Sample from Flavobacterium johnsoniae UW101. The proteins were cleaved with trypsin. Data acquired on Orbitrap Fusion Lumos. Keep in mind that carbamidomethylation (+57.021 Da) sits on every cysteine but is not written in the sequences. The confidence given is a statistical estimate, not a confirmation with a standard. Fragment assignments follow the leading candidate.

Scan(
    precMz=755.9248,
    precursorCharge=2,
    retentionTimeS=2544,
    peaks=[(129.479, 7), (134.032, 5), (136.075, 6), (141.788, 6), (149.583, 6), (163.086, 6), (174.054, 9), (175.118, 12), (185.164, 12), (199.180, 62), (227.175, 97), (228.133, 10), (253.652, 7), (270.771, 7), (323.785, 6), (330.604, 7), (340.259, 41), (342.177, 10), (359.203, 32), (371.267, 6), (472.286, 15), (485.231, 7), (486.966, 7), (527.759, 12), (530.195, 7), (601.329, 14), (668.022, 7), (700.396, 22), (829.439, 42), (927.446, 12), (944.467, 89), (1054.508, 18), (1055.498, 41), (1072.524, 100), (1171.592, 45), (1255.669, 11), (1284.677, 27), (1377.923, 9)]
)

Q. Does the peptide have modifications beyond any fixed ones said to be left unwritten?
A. Yes. On the peptide: deamidation on N6.

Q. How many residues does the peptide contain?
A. It contains 13 residues.

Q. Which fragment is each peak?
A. 175.118 y1+, 359.203 y3+, 472.286 y4+, 601.329 y5+, 700.396 y6+, 829.439 y7+, 944.467 y8+, 1072.524 y9+, 1171.592 y10+, 1284.677 y11+, 227.175 b2+, 340.259 b3+, 342.177 y3-NH3+, 927.446 y8-NH3+, 1054.508 y9-H2O+, 1055.498 y9-NH3+, 527.759 y9-H2O++, 199.180 a2+, 228.133 internal-VQ

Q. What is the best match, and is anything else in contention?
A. IILVQN[Deamidated]EVELPSR
Certainty: 99%

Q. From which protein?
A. Bifunctional purine biosynthesis protein PurH (purH, A5FJX9), residues 344 to 356.

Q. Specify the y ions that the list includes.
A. y1, y3, y4, y5, y6, y7, y8, y9, y10 and y11.

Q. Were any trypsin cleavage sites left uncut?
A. No missed sites.

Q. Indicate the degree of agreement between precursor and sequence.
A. Calculation gives m/z 755.9274, hence an error of -3.4 ppm.